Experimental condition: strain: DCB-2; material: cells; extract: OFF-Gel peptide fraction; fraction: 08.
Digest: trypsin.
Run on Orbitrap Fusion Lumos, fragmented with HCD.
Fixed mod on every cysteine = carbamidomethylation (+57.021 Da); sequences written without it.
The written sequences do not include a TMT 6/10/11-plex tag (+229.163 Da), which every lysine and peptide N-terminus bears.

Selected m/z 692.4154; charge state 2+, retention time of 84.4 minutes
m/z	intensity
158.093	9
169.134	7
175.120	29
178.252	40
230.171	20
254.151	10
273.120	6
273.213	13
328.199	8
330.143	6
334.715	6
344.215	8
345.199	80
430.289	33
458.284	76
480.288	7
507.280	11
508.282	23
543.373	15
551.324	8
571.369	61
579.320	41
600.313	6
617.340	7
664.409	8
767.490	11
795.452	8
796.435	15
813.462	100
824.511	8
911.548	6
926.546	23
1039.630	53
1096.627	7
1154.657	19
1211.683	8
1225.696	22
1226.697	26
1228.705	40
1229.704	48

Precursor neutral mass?
1382.816 Da, obtained as 2 × (m/z − 1.00728).

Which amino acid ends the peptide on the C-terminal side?
The residue is arginine (R).

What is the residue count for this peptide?
It contains 11 residues.

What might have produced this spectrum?
* DIIPVGSQGIR (confident, 99%)

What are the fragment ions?
158.093,y1-17
175.120,y1
230.171,tag ion
254.151,internal-PVG
273.120,internal-GSQ
328.199,y3-17
330.143,internal-GSQG
345.199,b1
430.289,a2
458.284,b2
543.373,a3
571.369,b3
600.313,y6-17
617.340,y6
767.490,b5
795.452,y8-18
796.435,y8-17
813.462,y8
824.511,b6
911.548,b7
926.546,y9
1039.630,y10
1096.627,b9

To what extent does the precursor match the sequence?
Calculated m/z 692.4115 implies an error of +5.6 ppm.

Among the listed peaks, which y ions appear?
y1, y6, y8, y9 and y10.